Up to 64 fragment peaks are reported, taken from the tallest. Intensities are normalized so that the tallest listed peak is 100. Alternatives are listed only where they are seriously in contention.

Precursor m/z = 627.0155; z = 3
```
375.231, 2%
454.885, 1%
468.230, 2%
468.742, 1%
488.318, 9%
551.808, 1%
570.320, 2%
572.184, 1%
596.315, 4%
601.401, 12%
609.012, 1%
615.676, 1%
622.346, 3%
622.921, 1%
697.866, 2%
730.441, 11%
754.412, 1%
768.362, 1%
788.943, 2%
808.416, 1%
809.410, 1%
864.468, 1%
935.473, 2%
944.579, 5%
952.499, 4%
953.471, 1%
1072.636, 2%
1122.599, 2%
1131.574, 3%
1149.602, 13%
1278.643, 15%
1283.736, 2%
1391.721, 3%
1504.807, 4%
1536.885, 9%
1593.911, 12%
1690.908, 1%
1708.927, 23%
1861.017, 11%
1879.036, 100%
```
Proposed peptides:
1. GLDGPRPNQK(+86.04)EILSLR [90%]
Monoisotopic mass: 1878.0323 Da; Bond coverage: 10 of 15; Taxon: Mus musculus; Precursor neutral mass: 1878.025 Da
Ion assignments: y3 at 375.231, b9(2+) at 468.230, y4 at 488.318, y14(3+) at 570.320, b6 at 596.315, y5 at 601.401, y6 at 730.441, y13-NH3(2+) at 788.943, b9 at 935.473, y7 at 944.579, y8 at 1072.636, b10-H2O at 1131.574, b10 at 1149.602, b11 at 1278.643, y10 at 1283.736, b12 at 1391.721, b13 at 1504.807, y12 at 1536.885, y13 at 1593.911, y14-H2O at 1690.908, y14 at 1708.927, precursor at 1879.036

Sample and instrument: The sample is from Mus musculus. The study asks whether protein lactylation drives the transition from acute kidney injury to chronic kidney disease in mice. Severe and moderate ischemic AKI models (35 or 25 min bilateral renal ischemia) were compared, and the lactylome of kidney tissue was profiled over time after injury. Experimental condition: material: kidney. Peptides were produced with trypsin as the protease. Measurements were performed with timsTOF Pro as the instrument. The software merged each recognised isotope cluster into one peak at charge 1.